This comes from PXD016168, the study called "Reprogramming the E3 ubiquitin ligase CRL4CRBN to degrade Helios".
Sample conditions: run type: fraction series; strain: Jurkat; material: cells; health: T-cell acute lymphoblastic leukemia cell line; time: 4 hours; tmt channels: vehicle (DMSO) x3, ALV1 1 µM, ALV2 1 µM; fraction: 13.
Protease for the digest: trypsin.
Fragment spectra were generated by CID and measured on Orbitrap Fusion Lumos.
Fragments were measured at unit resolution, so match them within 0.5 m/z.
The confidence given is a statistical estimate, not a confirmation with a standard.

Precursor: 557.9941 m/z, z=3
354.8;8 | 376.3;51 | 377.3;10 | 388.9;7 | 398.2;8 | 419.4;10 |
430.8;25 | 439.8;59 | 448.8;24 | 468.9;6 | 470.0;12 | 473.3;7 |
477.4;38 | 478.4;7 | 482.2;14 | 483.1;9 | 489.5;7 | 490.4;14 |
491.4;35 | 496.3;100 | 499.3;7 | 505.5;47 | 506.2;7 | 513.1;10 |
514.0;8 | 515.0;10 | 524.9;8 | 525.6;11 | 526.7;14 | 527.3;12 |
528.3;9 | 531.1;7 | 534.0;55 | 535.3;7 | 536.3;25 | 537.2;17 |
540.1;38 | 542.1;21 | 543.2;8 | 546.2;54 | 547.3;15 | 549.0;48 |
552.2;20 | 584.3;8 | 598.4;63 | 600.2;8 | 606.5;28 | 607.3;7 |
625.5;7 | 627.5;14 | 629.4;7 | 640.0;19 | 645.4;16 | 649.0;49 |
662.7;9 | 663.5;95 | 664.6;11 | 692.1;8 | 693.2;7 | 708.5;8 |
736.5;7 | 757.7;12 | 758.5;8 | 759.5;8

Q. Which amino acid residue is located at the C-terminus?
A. The residue is lysine (K).

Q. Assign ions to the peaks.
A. y1 +K[TMT6plex] 376.3 | y2 +T 477.4 | y3 +E 606.5 | y4 +G 663.5 | y5++ +L 388.9 | b2 +[TMT6plex]-DH 482.2 | b4 +IL 708.5 | b5++ +S 398.2 | b6++ +T 448.8 | b7++ +L 505.5 | b8++ +G 534.0 | b9++ +E 598.4 | b10++ +T 649.0 | prec-H2O+++ 552.2 | y1 iso1 377.3 | y2 iso1 478.4 | y3 iso1 607.3

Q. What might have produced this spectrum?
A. [TMT6plex]-DHILSTLGETK[TMT6plex]
How sure: 0.99